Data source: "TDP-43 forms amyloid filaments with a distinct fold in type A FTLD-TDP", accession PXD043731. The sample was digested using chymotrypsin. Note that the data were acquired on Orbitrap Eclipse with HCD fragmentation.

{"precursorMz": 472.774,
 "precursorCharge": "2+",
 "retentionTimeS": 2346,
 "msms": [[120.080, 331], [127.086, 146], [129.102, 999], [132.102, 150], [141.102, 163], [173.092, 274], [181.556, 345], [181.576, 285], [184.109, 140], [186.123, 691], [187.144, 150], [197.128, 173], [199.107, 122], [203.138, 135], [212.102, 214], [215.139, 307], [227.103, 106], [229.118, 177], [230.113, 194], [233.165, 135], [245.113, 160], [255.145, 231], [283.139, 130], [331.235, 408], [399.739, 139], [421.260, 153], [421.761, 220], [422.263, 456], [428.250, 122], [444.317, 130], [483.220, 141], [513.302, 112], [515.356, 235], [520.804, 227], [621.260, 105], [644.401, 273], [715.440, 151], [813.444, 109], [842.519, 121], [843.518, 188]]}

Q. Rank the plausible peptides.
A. AGTAEAIKAL - confident, 99%

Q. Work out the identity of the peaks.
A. 132.102 -> y1; 203.138 -> y2; 212.102 -> b3-H2O; 230.113 -> b3; 283.139 -> b4-H2O; 331.235 -> y3; 399.739 -> y8-H2O++; 428.250 -> y9-H2O++; 444.317 -> y4; 483.220 -> b6-H2O; 515.356 -> y5; 644.401 -> y6; 715.440 -> y7; 813.444 -> b9